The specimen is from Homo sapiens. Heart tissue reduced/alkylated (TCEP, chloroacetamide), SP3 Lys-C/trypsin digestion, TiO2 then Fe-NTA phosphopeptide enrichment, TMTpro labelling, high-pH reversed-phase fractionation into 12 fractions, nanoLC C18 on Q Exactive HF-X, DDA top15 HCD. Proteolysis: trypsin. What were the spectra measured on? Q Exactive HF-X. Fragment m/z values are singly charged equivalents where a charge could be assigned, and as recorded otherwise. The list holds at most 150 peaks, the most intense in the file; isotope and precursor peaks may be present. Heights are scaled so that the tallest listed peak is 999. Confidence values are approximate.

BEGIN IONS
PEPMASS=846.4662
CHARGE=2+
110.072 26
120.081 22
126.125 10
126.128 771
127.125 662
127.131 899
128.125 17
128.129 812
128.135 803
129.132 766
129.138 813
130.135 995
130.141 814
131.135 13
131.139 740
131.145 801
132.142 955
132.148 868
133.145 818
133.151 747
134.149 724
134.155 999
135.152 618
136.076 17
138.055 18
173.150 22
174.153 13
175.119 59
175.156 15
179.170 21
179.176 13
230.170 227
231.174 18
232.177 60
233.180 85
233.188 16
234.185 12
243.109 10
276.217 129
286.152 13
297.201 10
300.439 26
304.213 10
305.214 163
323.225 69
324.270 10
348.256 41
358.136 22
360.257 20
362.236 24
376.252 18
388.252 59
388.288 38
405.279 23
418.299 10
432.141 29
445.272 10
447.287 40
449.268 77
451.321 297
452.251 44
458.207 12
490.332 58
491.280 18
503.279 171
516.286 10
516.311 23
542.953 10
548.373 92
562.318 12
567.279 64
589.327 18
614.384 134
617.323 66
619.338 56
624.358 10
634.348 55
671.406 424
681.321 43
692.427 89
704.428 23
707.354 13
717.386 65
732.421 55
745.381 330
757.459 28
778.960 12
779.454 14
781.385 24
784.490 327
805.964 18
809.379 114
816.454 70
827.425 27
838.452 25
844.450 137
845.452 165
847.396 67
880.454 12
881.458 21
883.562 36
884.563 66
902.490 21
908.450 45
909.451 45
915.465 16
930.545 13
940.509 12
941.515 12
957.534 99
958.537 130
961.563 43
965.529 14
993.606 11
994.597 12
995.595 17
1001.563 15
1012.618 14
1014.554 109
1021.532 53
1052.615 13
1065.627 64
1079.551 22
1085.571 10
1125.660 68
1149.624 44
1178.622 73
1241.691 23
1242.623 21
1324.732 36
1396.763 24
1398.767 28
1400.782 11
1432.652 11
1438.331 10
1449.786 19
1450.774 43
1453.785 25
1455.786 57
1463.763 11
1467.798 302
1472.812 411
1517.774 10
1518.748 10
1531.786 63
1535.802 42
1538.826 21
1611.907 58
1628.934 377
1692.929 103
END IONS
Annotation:
- 451.321: y1 +K(tmtpro)
- 614.384: y2 +Y
- 671.406: y3 +G
- 784.490: y4 +L
- 883.562: y5 +V
- 1125.660: y7 +NQ
- 452.251: b1 +(tmtpro)-M(ox)
- 567.279: b2 +D
- 681.321: b3 +N
- 809.379: b4 +Q
- 908.450: b5 +V
- 1021.532: b6 +L
- 994.597: y6-NH3
- 503.279: b2-CH4SO
- 617.323: b3-CH4SO
- 745.381: b4-CH4SO
- 844.450: b5-CH4SO
- 957.534: b6-CH4SO
- 1014.554: b7-CH4SO
- 781.385: a4
- 880.454: a5
- 358.136: int(DNQ)
- 136.076: imm. Y
- 305.214: tag ion
- 126.125: reporter
- 126.128: reporter
- 127.125: reporter
- 127.131: reporter
- 128.125: reporter
- 128.129: reporter
- 128.135: reporter
- 129.132: reporter
- 129.138: reporter
- 130.135: reporter
- 130.141: reporter
- 131.135: reporter
- 131.139: reporter
- 131.145: reporter
- 132.142: reporter
- 132.148: reporter
- 133.145: reporter
- 133.151: reporter
- 134.149: reporter
- 134.155: reporter
- 135.152: reporter
- 909.451: b5 isotope
Peptide call: (tmtpro)-M(ox)DNQVLGYK(tmtpro), confident, 99%
Chemical formula: C62[13C]14H124N14[15N]4O22S; From protein: Dematin (DMTN, Q08495); Protein's organism: Homo sapiens